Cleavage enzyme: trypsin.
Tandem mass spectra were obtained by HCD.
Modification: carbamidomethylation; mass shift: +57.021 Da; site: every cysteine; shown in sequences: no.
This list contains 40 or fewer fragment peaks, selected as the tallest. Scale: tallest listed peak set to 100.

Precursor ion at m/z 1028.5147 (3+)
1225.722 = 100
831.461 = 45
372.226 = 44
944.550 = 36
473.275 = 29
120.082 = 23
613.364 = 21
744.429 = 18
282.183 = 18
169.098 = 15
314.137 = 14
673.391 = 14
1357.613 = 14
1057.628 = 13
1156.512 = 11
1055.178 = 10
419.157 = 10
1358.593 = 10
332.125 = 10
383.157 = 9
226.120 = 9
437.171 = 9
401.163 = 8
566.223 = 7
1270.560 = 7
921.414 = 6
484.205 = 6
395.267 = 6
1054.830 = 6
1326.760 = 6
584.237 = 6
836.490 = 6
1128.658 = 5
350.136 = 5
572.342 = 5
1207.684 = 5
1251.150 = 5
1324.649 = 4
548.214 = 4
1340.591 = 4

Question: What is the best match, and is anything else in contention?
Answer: N(+0.98)SFSFSDEKLNSPTDSTPALLSATVTPQK [0.99]

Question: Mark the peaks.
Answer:
120.082,F immonium
169.098,internal PA
226.120,internal PQ
282.183,internal PAL
314.137,internal PTD
332.125,b3-H2O
350.136,b3
372.226,y3
395.267,internal PALL
419.157,b4-H2O
437.171,b4
473.275,y4
566.223,b5-H2O
572.342,y5
584.237,b5
613.364,y12 2+
673.391,y6
744.429,y7
831.461,y8
944.550,y9
1057.628,y10
1128.658,y11
1156.512,b10
1225.722,y12
1270.560,b11
1326.760,y13

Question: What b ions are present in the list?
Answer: b3, b4, b5, b10 and b11.

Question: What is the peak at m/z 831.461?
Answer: Ion y8 is the peak at m/z 831.461: the last 8 residues (SATVTPQK), charge 1+.

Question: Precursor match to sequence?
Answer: Compared with the calculated m/z (1028.5067), the error amounts to +7.8 ppm.